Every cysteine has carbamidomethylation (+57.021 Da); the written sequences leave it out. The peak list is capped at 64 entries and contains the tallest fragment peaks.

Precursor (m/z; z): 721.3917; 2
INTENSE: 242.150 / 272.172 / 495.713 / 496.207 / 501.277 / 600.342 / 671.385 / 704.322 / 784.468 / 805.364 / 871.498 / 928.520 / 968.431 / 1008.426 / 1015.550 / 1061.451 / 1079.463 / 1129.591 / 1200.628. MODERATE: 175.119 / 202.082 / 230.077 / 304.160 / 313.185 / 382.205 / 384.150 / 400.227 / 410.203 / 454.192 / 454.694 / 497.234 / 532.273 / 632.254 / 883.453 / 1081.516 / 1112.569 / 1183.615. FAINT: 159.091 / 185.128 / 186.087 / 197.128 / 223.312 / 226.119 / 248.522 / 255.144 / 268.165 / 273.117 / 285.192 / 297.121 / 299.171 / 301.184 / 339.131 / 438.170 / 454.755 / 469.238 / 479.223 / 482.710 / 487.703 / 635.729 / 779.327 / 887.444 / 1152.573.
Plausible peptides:
1) AGIANSGSIAVTQPR (confidence 0.99)
PTMs: none
Monoisotopic mass: 1440.7685 Da
Precursor mass error: +0.2 ppm
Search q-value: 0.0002
Protein match: RNA helicase (let-355, O01598)
Taxon: Caenorhabditis elegans
Precursor neutral mass: 1440.769 Da
Ion assignments:
ion	m/z
y1	175.119
int IA	185.128
int AN	186.087
int NS	202.082
int QP	226.119
b3	242.150
y2-NH3	255.144
y2	272.172
int ANS	273.117
a4	285.192
int IAN	299.171
b4	313.185
y3	400.227
b5-NH3	410.203
b6-NH3	497.234
y4	501.277
y5	600.342
y6	671.385
y7	784.468
y8	871.498
y9	928.520
y10	1015.550
y11-NH3	1112.569
y11	1129.591
y12-NH3	1183.615
y12	1200.628

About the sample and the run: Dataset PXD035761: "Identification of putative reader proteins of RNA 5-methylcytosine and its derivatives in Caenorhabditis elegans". Taxonomy: Caenorhabditis elegans. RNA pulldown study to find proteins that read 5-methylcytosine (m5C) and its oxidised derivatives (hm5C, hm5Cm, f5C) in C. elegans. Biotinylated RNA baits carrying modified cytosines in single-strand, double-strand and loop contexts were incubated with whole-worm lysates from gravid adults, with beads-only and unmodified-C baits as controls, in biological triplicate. Experimental condition: material: whole worm lysate, RNA bait pulldown; time: gravid adult; medium: NGM plates with E. coli HB101. Protease for the digest: trypsin. Measured on Q Exactive. Charge deconvolution was applied to those fragments whose charge was readable.